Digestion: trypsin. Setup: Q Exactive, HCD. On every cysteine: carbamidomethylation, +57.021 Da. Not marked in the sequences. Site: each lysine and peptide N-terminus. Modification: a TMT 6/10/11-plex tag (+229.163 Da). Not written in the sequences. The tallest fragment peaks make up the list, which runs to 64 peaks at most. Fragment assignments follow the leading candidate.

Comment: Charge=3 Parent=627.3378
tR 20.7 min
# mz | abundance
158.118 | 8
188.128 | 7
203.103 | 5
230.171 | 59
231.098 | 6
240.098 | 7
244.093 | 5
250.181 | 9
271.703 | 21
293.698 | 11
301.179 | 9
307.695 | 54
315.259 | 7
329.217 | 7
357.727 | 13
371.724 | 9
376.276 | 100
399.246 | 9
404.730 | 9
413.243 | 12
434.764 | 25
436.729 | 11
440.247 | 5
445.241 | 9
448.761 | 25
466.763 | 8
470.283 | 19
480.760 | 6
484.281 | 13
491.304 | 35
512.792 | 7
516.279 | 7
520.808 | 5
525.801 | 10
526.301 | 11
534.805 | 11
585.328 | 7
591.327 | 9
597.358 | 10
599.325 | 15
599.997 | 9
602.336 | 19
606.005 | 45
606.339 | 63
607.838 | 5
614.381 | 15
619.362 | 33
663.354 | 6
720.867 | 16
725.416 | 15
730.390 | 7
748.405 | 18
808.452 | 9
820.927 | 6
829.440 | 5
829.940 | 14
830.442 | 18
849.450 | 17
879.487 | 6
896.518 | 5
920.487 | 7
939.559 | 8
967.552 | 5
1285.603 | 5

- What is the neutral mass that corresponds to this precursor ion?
  It comes to 1878.992 Da, via (m/z − 1.00728) × 3.

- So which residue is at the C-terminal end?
  It is lysine (K).

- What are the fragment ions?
  - int(TE-CO), 203.10
- tag ion, 230.17
- int(TE), 231.10
- int(DQ), 244.09
- b2++, 250.18
- y3-H2O++, 301.18
- b3++, 307.70
- a1, 315.26
- b4++, 371.72
- y1, 376.28
- b5-NH3++, 436.73
- b5++, 445.24
- b6++, 480.76
- y2, 491.30
- b7++, 516.28
- b3-NH3, 597.36
- y3-NH3, 602.34
- parent-CH4SO+++, 606.01
- parent-CH4SO+++ M+1, 606.34
- b3, 614.38
- y3, 619.36
- b4-NH3, 725.42
- y4-H2O, 730.39
- y4, 748.41
- y5, 849.45
- b6-CH4SO, 896.52
- y6, 920.49
- b7-CH4SO, 967.55

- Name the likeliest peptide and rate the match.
  IRDQM(ox)AATEQDK
Confidence: 0.99
Close rivals: nothing close

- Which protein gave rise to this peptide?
  Sarcoplasmic/endoplasmic reticulum calcium ATPase 1 (Atp2a1, Q8R429), residues 235 to 246.

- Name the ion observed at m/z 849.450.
  Identity of m/z 849.450: y5 - the last 5 residues (TEQDK), charge 1+.

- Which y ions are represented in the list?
  y1, y2, y3, y4, y5 and y6.

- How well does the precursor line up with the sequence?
  The calculated m/z equals 627.3364; accordingly, the error equals +2.2 ppm.